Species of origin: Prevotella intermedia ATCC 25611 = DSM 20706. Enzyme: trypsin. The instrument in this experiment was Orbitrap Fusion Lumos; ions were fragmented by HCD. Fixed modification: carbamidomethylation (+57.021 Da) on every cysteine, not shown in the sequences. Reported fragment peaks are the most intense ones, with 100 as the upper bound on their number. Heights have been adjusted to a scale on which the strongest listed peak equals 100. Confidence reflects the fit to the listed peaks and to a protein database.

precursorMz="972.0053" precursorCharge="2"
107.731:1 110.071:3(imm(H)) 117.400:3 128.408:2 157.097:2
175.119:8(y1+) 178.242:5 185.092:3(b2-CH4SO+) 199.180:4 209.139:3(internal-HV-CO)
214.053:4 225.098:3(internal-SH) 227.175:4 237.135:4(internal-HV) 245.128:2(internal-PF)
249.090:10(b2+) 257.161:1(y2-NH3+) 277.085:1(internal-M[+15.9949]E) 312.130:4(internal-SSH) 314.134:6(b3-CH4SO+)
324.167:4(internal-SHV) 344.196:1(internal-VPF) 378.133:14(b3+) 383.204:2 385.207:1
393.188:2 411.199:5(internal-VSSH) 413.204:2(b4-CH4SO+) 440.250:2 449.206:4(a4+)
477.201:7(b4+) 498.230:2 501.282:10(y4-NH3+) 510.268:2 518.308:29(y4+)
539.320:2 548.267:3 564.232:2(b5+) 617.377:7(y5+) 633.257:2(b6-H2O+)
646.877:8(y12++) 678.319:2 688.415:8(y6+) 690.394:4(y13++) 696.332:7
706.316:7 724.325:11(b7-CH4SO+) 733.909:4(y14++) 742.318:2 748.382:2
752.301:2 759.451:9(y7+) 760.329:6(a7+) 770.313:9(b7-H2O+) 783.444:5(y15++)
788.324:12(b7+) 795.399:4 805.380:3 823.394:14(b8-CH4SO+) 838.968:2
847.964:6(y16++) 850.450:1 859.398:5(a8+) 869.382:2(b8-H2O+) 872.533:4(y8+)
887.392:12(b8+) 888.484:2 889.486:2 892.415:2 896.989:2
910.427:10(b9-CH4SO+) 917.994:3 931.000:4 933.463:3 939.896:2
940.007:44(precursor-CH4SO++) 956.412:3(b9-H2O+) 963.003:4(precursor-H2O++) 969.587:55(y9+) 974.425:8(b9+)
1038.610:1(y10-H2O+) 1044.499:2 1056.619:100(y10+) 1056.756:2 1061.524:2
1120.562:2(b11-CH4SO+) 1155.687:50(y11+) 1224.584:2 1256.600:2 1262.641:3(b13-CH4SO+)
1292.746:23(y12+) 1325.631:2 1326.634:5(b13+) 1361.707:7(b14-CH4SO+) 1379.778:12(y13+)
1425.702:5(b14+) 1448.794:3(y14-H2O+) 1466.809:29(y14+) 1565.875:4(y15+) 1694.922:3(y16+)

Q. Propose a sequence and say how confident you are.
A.
  TM[+15.9949]EVSSHVSPIAAVPFVR (99%)

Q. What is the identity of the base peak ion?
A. m/z 1056.619, ion y10+, the last 10 residues (SPIAAVPFVR), charge 1+.

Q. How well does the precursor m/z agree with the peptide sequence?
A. Expected m/z 972.0064; deviation -1.1 ppm.

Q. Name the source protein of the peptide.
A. Cytidylate kinase (cmk, A0A2A6EHG0), residues 97 to 114.

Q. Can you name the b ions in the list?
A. b2, b3, b4, b5, b7, b8, b9, b13 and b14.